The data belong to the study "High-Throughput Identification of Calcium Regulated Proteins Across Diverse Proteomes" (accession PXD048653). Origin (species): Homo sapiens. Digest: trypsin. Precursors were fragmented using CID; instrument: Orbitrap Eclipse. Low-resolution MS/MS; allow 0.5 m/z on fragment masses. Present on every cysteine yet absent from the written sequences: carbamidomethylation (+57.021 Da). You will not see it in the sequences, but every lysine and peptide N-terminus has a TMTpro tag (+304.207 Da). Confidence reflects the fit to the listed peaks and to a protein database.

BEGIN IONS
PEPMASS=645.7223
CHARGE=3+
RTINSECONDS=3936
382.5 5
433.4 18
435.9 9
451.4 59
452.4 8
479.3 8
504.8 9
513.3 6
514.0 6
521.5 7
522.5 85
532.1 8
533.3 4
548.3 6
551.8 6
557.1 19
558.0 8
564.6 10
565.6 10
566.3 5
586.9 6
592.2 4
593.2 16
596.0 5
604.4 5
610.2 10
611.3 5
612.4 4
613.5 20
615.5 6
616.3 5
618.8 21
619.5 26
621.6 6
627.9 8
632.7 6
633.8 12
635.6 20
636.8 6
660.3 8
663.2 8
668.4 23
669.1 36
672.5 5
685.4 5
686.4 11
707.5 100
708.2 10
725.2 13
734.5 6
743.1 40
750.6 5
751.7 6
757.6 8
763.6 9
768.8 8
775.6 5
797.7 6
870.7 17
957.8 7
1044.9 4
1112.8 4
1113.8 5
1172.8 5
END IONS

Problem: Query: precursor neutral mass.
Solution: 1934.145 Da = 3 × (m/z − 1.00728).

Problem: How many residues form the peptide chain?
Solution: 12 amino acid residues.

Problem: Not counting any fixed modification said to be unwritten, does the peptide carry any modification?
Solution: None to report.

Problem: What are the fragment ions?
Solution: 451.4 (y(1)), 522.5 (y(2)), 635.6 (y(3)), 763.6 (y(4)), 433.4 (b(1)), 757.6 (b(4)), 870.7 (b(5)), 435.9 (b(5)²⁺), 957.8 (b(6)), 479.3 (b(6)²⁺), 1172.8 (b(8)), 707.5 (b(10)²⁺), 743.1 (b(11)²⁺), 615.5 (a(3)), 452.4 (y(1) 13C)

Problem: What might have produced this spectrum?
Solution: QPINISSQQLAK
Estimated confidence: firm
Lower-ranked matches: none close

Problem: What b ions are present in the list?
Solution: b1, b4, b5, b6, b8, b10 and b11.

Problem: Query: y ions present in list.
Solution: y1, y2, y3 and y4.